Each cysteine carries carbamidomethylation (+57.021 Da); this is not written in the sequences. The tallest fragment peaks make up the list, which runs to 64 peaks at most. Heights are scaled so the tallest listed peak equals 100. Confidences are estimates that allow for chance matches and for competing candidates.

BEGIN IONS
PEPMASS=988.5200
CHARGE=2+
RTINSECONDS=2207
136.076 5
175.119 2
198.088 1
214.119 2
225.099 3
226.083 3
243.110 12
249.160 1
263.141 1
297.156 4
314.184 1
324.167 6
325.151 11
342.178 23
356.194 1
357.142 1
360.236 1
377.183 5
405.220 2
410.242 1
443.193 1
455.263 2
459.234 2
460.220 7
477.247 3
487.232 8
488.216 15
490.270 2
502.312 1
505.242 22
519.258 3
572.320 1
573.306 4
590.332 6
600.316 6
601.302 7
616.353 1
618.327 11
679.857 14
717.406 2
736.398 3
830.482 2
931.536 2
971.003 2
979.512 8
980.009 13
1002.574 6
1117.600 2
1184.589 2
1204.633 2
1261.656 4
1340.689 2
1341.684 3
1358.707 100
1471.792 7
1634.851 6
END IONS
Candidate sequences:
1. QNVYIPGSN(deam)ATLTNAAGKR (confident, 99%)
Modified residues: deamidation on N9
Calculated mass: 1975.0123 Da
Matched intensity: 90%
Measured neutral mass: 1975.025 Da
Interpreted peaks: 1358.707 (y_14) | 342.178 (b_3) | 505.242 (b_4) | 488.216 (b_4-17) | 679.857 (y_14^2) | 980.009 (p-17^2) | 243.110 (b_2) | 618.327 (b_5) | 325.151 (b_3-17) | 979.512 (p-18^2) | 487.232 (b_4-18) | 601.302 (b_5-17) | 1471.792 (y_15) | 1634.851 (y_16) | 600.316 (b_5-18) | 590.332 (a_5) | 324.167 (b_3-18) | 1002.574 (y_10) | 136.076 (immonium Y) | 377.183 (NVY internal) | 1261.656 (y_13) | 1341.684 (y_14-17) | 225.099 (b_2-18) | 477.247 (a_4) | 736.398 (y_15^2) | 226.083 (b_2-17) | 490.270 (NVYI internal) | 1117.600 (y_11) | 1340.689 (y_14-18) | 931.536 (y_9) | 1204.633 (y_12) | 214.119 (NV internal) | 717.406 (y_7) | 175.119 (y_1) | 830.482 (y_8) | 314.184 (a_3) | 263.141 (VY internal) | 360.236 (y_3) | 502.312 (y_5) | 357.142 (PGSN(deam) internal) | 616.353 (y_6)

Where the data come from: Organism of origin: Homo sapiens. The digest was prepared with trypsin. How were the ions fragmented? By HCD.